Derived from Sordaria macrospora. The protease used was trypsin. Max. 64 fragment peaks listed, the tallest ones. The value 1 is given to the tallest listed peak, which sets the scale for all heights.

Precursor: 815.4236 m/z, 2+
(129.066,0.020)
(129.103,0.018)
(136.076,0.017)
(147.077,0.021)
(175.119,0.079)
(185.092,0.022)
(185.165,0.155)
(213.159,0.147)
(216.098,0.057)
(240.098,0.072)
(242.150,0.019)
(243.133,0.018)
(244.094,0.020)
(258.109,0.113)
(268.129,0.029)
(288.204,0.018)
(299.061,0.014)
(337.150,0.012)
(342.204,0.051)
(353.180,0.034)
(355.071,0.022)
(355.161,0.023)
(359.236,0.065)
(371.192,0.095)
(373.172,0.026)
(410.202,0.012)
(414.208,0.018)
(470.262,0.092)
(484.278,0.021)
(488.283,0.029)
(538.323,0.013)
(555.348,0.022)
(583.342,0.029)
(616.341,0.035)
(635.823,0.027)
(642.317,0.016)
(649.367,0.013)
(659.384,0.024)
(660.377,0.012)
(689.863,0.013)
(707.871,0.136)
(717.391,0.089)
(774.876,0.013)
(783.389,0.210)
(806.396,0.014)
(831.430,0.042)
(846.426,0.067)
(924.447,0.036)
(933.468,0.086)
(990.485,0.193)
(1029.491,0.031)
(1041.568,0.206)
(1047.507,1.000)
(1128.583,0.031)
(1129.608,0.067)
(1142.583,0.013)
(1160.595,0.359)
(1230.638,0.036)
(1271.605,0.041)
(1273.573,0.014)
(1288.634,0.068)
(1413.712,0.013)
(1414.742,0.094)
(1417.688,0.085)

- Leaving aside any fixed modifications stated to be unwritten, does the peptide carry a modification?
  No modification to report.

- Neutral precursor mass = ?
  1628.833 Da; that is (m/z − 1.00728) times 2.

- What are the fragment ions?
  {"y1": 175.119, "y2": 288.204, "y3": 359.236, "y4": 488.283, "y5": 616.341, "y6": 717.391, "y7": 846.426, "y8": 933.468, "y9": 990.485, "y10": 1047.507, "y11": 1160.595, "y12": 1288.634, "y13": 1417.688, "b2": 213.159, "b3": 342.204, "b4": 470.262, "b5": 583.342, "b11": 1142.583, "b12": 1271.605, "y10-H2O": 1029.491, "y12-H2O 2+": 635.823, "a2": 185.165, "a5": 555.348, "int. EQ-H2O": 240.098, "int. QL": 242.150, "int. IE": 243.133, "int. EQ": 258.109, "int. IEQ-H2O": 353.180, "int. IEQ": 371.192, "int. IEQL": 484.278}

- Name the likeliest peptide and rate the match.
  VIEQLGGSETQEAIR
Confidence: 99%
Lower-ranked matches: none in contention